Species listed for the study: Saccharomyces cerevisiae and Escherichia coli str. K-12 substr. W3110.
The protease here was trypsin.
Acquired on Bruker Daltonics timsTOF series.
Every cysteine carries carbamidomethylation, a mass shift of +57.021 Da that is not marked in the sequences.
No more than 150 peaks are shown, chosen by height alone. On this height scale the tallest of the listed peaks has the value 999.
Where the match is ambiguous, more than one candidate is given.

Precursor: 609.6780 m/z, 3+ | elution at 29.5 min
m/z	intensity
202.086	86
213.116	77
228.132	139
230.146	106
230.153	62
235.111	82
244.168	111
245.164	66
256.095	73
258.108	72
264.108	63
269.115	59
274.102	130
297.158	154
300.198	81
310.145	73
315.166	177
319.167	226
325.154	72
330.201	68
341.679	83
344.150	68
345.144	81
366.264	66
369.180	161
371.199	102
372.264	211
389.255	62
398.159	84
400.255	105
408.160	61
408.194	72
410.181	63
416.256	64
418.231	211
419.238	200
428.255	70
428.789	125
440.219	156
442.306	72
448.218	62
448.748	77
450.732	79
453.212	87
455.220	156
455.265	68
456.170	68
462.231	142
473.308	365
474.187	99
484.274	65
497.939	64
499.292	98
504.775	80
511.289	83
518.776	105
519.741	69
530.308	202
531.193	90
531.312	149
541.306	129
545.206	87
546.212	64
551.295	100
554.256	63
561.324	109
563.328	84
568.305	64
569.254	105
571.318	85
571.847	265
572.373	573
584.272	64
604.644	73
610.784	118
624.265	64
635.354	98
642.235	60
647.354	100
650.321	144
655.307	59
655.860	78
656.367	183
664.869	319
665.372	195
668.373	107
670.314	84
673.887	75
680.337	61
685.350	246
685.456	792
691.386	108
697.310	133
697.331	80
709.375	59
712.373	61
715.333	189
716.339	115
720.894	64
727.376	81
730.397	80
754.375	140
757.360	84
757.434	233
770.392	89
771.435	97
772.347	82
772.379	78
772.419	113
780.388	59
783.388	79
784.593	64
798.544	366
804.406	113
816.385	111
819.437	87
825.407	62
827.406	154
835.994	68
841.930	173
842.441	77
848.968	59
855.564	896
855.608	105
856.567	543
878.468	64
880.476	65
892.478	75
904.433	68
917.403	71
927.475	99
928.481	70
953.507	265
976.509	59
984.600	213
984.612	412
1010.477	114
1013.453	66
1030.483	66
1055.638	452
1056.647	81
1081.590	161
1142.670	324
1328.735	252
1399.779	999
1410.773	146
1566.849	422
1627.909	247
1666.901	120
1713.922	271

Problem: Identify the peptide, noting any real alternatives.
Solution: LSNIAGESAEGLLVTKPK (firm)

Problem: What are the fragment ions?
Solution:
m/z 228.132: int NI
m/z 244.168: y2
m/z 258.108: int AGE
m/z 274.102: int GES
m/z 297.158: b3-H2O
m/z 315.166: b3
m/z 372.264: y3
m/z 400.255: a4
m/z 428.255: b4
m/z 473.308: y4
m/z 499.292: b5
m/z 563.328: y11-NH3++
m/z 571.847: y11++
m/z 572.373: y5
m/z 655.860: y13-H2O++
m/z 656.367: y13-NH3++
m/z 664.869: y13++
m/z 665.372: y13++ iso1
m/z 685.350: b7
m/z 685.456: y6
m/z 691.386: y14-H2O++
m/z 754.375: b8-H2O
m/z 772.379: b8
m/z 798.544: y7
m/z 825.407: b9-H2O
m/z 848.968: y17-NH3++
m/z 855.564: y8
m/z 856.567: y8 iso1
m/z 984.612: y9
m/z 1055.638: y10
m/z 1056.647: y10 iso1
m/z 1142.670: y11
m/z 1328.735: y13
m/z 1399.779: y14
m/z 1566.849: b16-NH3
m/z 1713.922: y17

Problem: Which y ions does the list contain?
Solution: y2, y3, y4, y5, y6, y7, y8, y9, y10, y11, y13, y14 and y17.

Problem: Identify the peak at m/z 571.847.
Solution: m/z 571.847, ion y11++, the last 11 residues (SAEGLLVTKPK), charge 2+.